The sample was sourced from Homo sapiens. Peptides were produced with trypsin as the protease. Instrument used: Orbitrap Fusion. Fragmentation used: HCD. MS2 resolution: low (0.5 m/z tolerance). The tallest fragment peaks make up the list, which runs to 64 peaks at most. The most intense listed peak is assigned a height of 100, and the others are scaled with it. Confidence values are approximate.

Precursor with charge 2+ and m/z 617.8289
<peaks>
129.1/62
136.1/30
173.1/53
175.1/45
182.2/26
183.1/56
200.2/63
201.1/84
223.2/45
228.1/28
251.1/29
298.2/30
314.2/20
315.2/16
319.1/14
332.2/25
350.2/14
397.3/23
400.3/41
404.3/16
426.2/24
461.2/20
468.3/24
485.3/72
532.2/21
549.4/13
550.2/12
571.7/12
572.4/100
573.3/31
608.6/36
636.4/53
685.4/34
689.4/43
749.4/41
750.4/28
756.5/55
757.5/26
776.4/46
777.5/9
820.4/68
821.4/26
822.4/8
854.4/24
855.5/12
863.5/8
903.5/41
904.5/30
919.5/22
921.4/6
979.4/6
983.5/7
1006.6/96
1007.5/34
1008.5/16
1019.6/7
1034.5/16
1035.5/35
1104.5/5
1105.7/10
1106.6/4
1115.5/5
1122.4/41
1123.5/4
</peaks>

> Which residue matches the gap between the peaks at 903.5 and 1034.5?
Difference 131.0, in line with methionine (M) (residue mass 131.0).

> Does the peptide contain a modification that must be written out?
No.

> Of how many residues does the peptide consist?
11 residues.

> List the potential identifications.
- EAMFALPAEKK (confidence 99%)

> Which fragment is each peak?
572.4 is y5 | 201.1 is b2 | 129.1 is y1-H2O | 183.1 is b2-H2O | 756.5 is y7 | 173.1 is a2 | 903.5 is y8 | 608.6 is precursor-H2O++ | 685.4 is y6 | 573.3 is y5 13C | 904.5 is y8 13C | 757.5 is y7 13C | 332.2 is b3 | 532.2 is b5-H2O | 314.2 is b3-H2O | 461.2 is b4-H2O | 1034.5 is y9 | 404.3 is y3 | 1105.7 is y10 | 1106.6 is y10 13C

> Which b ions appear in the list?
b2 and b3.